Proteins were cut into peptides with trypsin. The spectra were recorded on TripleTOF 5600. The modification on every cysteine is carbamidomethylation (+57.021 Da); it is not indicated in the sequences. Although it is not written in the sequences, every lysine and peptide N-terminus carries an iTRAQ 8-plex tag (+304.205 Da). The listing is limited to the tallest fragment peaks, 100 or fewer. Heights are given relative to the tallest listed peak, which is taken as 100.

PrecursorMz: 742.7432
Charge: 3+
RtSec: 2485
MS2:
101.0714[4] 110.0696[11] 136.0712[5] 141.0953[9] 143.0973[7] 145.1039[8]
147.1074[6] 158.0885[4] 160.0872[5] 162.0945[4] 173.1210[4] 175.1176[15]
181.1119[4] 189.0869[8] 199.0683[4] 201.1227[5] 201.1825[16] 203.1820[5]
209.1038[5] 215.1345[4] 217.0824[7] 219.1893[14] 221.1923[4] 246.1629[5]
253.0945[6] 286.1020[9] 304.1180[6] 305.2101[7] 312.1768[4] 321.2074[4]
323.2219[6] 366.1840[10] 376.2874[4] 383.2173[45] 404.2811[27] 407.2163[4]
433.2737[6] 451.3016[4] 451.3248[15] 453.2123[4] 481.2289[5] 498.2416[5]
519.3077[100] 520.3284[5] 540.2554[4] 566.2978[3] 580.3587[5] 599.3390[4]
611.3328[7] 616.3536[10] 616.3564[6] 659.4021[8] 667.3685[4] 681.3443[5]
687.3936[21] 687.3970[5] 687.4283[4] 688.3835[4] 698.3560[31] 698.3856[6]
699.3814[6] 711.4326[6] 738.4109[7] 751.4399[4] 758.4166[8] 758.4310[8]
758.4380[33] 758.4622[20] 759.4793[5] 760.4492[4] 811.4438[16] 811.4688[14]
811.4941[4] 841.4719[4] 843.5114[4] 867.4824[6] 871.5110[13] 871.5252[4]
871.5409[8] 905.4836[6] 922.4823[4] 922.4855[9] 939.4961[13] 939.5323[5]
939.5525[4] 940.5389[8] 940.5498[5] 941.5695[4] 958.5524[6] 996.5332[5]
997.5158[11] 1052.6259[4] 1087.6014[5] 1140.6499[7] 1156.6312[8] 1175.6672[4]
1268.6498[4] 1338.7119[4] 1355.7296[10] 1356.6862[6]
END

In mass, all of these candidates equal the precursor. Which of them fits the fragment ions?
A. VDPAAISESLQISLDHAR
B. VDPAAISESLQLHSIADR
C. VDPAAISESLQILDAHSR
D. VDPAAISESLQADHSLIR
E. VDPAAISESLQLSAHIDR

VDPAAISESLQISLDHAR (A).

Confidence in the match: 99%
Matched peaks: 175.1176 is y1+, 383.2173 is y3+, 498.2416 is y4+, 611.3328 is y5+, 698.3560 is y6+, 811.4438 is y7+, 939.4961 is y8+, 1268.6498 is y11+, 404.2811 is b1+, 519.3077 is b2+, 616.3564 is b3+, 687.3970 is b4+, 758.4380 is b5+, 871.5252 is b6+, 958.5524 is b7+, 1087.6014 is b8+, 366.1840 is y3-NH3+, 681.3443 is y6-NH3+, 922.4823 is y8-NH3+, 940.5389 is b7-H2O+, 1156.6312 is b9-H2O+, 376.2874 is a1+, 659.4021 is a4+, 189.0869 is internal SE-CO, 201.1227 is internal IS, 209.1038 is internal HA, 217.0824 is internal SE, 253.0945 is internal DH, 453.2123 is internal SLDH, 101.0714 is Imm-Q, 110.0696 is Imm-H, 305.2101 is tag ion